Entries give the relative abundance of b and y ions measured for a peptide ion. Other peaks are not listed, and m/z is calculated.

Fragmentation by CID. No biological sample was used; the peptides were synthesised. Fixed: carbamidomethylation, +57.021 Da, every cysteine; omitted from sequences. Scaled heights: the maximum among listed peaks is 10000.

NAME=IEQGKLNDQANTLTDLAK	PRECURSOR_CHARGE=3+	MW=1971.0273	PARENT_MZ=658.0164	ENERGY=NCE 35
243.134[1801] "b2" / 330.700[100] "y6²⁺" / 331.234[300] "y3" / 371.193[700] "b3" / 428.214[200] "b4" / 438.245[100] "y8²⁺" / 446.261[600] "y4" / 449.735[400] "b8²⁺"
473.764[200] "y9²⁺" / 513.764[1300] "b9²⁺" / 537.793[300] "y10²⁺" / 547.309[1600] "y5" / 549.283[2300] "b10²⁺" / 556.309[500] "b5" / 595.307[200] "y11²⁺" / 606.304[1500] "b11²⁺"
669.393[200] "b6" / 708.870[200] "y13²⁺" / 713.370[700] "b13²⁺" / 761.440[1600] "y7" / 763.894[400] "b14²⁺" / 772.918[100] "y14²⁺" / 783.436[400] "b7" / 801.428[3401] "y15²⁺"
821.408[500] "b15²⁺" / 865.458[10000] "y16²⁺" / 875.483[3000] "y8" / 877.950[500] "b16²⁺" / 898.463[500] "b8" / 913.468[600] "b17²⁺" / 929.979[1200] "y17²⁺" / 946.520[1500] "y9"
1026.521[300] "b9" / 1074.579[200] "y10" / 1097.559[500] "b10"

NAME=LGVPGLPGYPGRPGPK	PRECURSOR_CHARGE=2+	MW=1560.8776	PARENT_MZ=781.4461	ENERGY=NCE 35
398.240[200] "y4" / 424.255[300] "b5" / 513.280[1300] "y10²⁺" / 537.340[1400] "b6" / 569.822[200] "y11²⁺" / 582.830[300] "b12²⁺" / 611.362[100] "y6" / 646.859[10000] "y13²⁺"
696.393[500] "y14²⁺" / 708.415[2200] "y7" / 724.904[200] "y15²⁺" / 854.477[700] "b9" / 871.478[200] "y8" / 928.500[300] "y9" / 1025.553[7900] "y10" / 1138.637[100] "y11"
1164.652[400] "b12" / 1195.658[200] "y12" / 1292.711[500] "y13"

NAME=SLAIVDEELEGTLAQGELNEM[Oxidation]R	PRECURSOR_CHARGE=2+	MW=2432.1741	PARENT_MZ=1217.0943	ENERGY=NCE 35
451.197[600] "y3" / 484.313[500] "b5" / 565.240[1899] "y4" / 599.340[300] "b6" / 639.311[100] "y11²⁺" / 678.324[1801] "y5" / 728.383[300] "b7" / 807.367[900] "y6"
853.407[200] "y15²⁺" / 857.425[900] "b8" / 864.388[7998] "y7" / 917.928[300] "y16²⁺" / 970.509[1100] "b9" / 975.441[1801] "y17²⁺" / 992.447[6001] "y8" / 1024.976[500] "y18²⁺"
1063.484[10000] "y9" / 1081.518[2400] "y19²⁺" / 1099.552[2400] "b10" / 1117.036[100] "y20²⁺" / 1156.573[1200] "b11" / 1173.578[1000] "y21²⁺" / 1176.568[4900] "y10" / 1257.621[1100] "b12"
1277.615[1700] "y11" / 1334.637[7998] "y12" / 1370.705[800] "b13" / 1441.742[2300] "b14" / 1463.679[2100] "y13" / 1569.801[1801] "b15" / 1576.764[1300] "y14" / 1626.822[500] "b16"
1705.806[300] "y15" / 1755.865[800] "b17" / 1834.849[900] "y16" / 1868.949[900] "b18" / 1949.876[600] "y17" / 1982.992[400] "b19"

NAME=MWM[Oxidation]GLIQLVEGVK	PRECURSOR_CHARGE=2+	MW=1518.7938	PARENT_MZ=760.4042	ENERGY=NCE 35
246.181[364] "y2" / 303.203[2181] "y3" / 318.127[3818] "b2" / 432.245[4727] "y4" / 443.274[545] "y8²⁺" / 465.162[1818] "b3" / 522.184[1273] "b4" / 528.327[182] "y10²⁺"
531.314[3999] "y5" / 601.844[5635] "y11²⁺" / 635.268[4910] "b5" / 644.398[4363] "y6" / 694.884[6909] "y12²⁺" / 748.352[4910] "b6" / 772.456[7271] "y7" / 876.411[1818] "b7"
885.540[10000] "y8" / 989.495[3274] "b8" / 998.624[1091] "y9" / 1055.646[6729] "y10" / 1088.563[1455] "b9" / 1202.681[2727] "y11" / 1217.606[728] "b10" / 1274.627[182] "b11"
1373.696[1273] "b12"

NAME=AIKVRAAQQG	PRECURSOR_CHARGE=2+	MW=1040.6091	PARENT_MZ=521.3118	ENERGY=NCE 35
185.128[700] "b2" / 204.098[700] "y2" / 284.700[100] "b5²⁺" / 313.223[300] "b3" / 315.670[700] "y6²⁺" / 320.219[200] "b6²⁺" / 332.156[400] "y3" / 355.737[400] "b7²⁺"
403.194[500] "y4" / 412.292[2200] "b4" / 419.767[1400] "b8²⁺" / 429.251[10000] "y8²⁺" / 474.231[1300] "y5" / 483.796[7202] "b9²⁺" / 485.793[1500] "y9²⁺" / 568.393[900] "b5"
630.332[2600] "y6" / 639.430[800] "b6" / 710.467[2200] "b7" / 729.400[4399] "y7" / 838.526[3501] "b8" / 857.495[2200] "y8"

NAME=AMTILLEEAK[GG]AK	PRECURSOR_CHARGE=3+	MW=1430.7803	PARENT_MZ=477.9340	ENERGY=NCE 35
203.085[1200] "b2" / 218.150[100] "y2" / 230.648[100] "y3²⁺" / 266.166[400] "y4²⁺" / 304.133[700] "b3" / 330.687[500] "y5²⁺" / 395.209[800] "y6²⁺" / 417.217[1200] "b4"
451.751[3000] "y7²⁺" / 460.288[2300] "y3" / 508.293[2800] "y8²⁺" / 530.301[700] "b5" / 531.325[1300] "y4" / 564.835[1899] "y9²⁺" / 607.826[300] "b10²⁺" / 615.359[10000] "y10²⁺"
643.385[700] "b6" / 660.367[1700] "y5" / 680.879[500] "y11²⁺" / 772.427[200] "b7" / 789.410[400] "y6"